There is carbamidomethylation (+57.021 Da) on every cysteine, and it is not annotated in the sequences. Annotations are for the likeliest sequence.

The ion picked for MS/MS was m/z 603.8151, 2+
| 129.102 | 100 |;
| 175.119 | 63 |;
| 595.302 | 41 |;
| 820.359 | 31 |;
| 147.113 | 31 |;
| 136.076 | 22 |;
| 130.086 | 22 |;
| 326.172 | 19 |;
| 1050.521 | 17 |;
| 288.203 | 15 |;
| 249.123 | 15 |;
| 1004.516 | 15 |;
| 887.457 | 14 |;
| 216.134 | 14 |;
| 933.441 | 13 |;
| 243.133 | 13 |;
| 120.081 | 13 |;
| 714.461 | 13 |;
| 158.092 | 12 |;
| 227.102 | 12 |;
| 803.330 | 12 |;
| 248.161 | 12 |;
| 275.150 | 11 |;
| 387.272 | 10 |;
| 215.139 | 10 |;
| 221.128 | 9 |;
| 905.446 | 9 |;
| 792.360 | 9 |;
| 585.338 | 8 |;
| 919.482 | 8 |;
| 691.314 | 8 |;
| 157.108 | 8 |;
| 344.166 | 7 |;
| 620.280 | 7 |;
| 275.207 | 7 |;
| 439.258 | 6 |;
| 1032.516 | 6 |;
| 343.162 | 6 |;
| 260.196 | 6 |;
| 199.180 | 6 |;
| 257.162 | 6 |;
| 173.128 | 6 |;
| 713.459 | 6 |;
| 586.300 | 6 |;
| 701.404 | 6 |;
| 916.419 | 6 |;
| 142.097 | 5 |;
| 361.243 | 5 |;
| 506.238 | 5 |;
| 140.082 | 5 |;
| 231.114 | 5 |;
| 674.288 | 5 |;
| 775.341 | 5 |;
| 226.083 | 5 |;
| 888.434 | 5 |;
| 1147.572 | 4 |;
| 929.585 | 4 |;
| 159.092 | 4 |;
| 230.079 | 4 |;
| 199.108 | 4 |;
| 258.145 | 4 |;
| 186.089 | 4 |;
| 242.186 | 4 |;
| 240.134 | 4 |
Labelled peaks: 175.119 (y1); 387.272 (y3); 887.457 (y8); 1050.521 (y9); 506.238 (b4); 620.280 (b5); 691.314 (b6); 820.359 (b7); 933.441 (b8); 1032.516 (b9); 157.108 (y1-H2O); 158.092 (y1-NH3); 257.162 (y2-NH3); 674.288 (b6-NH3); 803.330 (b7-NH3); 916.419 (b8-NH3); 792.360 (a7); 905.446 (a8); 1004.516 (a9); 595.302 (prec-NH3²⁺); 136.076 (immonium Y)
Best candidate: RYGENAELVR
Confidence in the match: very high
Error: +0.3 ppm
Matched intensity: 41%
Backbone bonds with an ion: 8 of 9
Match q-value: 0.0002
Protein's organism: Treponema denticola
Residues whose order the peaks leave open: G3-E4

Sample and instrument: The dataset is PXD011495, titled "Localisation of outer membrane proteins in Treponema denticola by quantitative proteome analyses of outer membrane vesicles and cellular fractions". The sample comes from Treponema denticola ATCC 35405. Experimental condition: strain: ATCC 35405. Digestion protease: trypsin. The instrument used was Q Exactive.